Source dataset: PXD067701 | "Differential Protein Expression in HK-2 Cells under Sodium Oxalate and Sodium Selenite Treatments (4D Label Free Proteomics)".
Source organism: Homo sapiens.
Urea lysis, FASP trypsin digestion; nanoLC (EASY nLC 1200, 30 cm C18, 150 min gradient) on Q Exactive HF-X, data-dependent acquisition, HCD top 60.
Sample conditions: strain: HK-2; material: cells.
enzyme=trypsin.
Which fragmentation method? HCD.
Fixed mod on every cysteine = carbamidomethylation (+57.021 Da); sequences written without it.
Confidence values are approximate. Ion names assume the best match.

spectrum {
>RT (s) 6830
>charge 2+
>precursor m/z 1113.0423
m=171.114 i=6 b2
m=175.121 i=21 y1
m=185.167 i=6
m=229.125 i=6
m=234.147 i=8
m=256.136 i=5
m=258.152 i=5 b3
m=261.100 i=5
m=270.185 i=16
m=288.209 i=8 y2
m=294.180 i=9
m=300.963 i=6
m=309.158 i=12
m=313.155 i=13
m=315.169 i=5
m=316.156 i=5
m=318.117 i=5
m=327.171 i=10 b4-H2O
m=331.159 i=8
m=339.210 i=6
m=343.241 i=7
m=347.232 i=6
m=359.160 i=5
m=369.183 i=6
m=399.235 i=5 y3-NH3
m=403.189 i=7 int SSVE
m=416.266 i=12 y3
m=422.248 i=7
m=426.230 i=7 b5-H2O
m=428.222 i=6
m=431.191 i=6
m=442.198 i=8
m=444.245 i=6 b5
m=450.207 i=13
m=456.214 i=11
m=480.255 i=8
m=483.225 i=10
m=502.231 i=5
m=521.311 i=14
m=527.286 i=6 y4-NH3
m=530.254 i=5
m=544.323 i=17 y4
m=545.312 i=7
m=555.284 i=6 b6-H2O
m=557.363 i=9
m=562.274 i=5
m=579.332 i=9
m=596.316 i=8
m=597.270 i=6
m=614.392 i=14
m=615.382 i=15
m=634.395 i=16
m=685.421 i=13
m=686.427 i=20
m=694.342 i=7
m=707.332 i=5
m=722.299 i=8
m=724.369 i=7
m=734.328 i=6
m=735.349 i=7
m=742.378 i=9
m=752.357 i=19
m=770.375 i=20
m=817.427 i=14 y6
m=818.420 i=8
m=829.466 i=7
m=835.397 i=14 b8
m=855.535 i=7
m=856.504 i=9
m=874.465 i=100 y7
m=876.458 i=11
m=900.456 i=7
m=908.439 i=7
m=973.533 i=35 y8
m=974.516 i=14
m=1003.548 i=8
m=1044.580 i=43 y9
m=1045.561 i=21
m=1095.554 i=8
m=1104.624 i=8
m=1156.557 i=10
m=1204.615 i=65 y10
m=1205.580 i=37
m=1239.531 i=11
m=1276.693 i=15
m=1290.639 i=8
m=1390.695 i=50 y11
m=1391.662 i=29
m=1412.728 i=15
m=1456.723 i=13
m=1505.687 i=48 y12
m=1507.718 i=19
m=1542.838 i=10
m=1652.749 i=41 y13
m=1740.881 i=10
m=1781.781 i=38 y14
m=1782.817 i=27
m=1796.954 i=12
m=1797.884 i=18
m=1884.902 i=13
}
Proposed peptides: {"IGSSVEFDWCAVGCIQQLR": "99%"}
PTMs: only the fixed ones; Molecular formula: C96H149N27O30S2; Theoretical neutral mass: 2224.0405 Da; Explained intensity: 41%; Species: Homo sapiens; Measured neutral mass: 2224.070 Da